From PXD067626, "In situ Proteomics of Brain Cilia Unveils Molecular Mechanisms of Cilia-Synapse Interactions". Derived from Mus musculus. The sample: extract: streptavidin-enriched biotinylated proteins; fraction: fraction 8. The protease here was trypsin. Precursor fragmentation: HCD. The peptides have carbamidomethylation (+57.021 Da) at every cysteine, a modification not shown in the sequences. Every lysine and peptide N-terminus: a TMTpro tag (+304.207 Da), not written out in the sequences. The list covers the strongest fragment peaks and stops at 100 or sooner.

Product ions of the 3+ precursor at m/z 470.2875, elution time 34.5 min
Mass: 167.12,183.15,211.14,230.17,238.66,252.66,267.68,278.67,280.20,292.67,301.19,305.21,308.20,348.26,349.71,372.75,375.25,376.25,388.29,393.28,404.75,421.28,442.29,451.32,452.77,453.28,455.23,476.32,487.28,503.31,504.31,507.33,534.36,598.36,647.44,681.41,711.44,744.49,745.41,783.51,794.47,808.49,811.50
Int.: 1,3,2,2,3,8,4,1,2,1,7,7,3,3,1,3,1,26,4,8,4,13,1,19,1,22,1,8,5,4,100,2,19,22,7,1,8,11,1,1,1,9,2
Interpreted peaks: [(504.31, "b2"), (376.25, "b1"), (453.28, "y5(2+)"), (598.36, "y2"), (534.36, "y2-CH4SO"), (451.32, "y1"), (421.28, "y5-CH4SO(2+)"), (744.49, "y4-CH4SO"), (808.49, "y4"), (711.44, "y3"), (476.32, "a2"), (647.44, "y3-CH4SO"), (305.21, "tag ion"), (487.28, "b2-NH3"), (404.75, "y4(2+)"), (183.15, "internal PL-CO"), (308.20, "internal PPL"), (348.26, "a1"), (372.75, "y4-CH4SO(2+)"), (811.50, "b5"), (211.14, "internal PL"), (455.23, "internal PPLM(+15.99)"), (783.51, "a5"), (794.47, "b5-NH3")]
Candidate: AQPPLM(+15.99)K
Probability correct: 0.99
Other contenders: nothing close
Monoisotopic mass: 1407.8405 Da | Taxon: Mus musculus | Neutral mass: 1407.841 Da